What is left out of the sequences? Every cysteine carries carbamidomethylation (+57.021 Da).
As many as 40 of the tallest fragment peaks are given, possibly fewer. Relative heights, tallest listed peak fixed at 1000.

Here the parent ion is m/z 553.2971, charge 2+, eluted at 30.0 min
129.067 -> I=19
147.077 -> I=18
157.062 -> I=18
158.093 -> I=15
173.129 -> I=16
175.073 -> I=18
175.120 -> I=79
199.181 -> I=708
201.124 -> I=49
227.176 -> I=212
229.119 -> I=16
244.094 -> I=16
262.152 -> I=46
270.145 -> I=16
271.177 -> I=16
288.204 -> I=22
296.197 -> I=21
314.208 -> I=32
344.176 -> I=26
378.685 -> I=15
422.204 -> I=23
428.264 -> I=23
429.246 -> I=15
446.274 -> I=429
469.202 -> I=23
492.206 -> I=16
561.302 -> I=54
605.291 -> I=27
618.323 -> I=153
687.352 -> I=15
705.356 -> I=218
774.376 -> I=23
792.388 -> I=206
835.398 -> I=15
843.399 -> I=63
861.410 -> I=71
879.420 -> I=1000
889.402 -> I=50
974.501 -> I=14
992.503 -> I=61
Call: LLSSSGDGTLR, 0.99
Modified residues: none | Precursor mass error: +1.9 ppm | Intensity explained: 91% | Backbone bonds with an ion: 9 of 10 | Organism: Homo sapiens | Neutral mass: 1104.580 Da | Order taken from the database: G8-T9
Labelled peaks:
internal SS-CO	147.077
internal SS-H2O	157.062
y1-NH3	158.093
internal LS-CO	173.129
internal SS	175.073
y1	175.120
a2	199.181
internal LS	201.124
b2	227.176
y2-NH3	271.177
y2	288.204
b3-H2O	296.197
b3	314.208
y7-H2O(2+)	344.176
y4-H2O	428.264
y4-NH3	429.246
y4	446.274
y5	561.302
y6	618.323
y7	705.356
y8-H2O	774.376
y8	792.388
y9-H2O	861.410
y9	879.420
y10-H2O	974.501
y10	992.503

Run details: The sample was sourced from Homo sapiens. The technique used to fragment the peptides was HCD.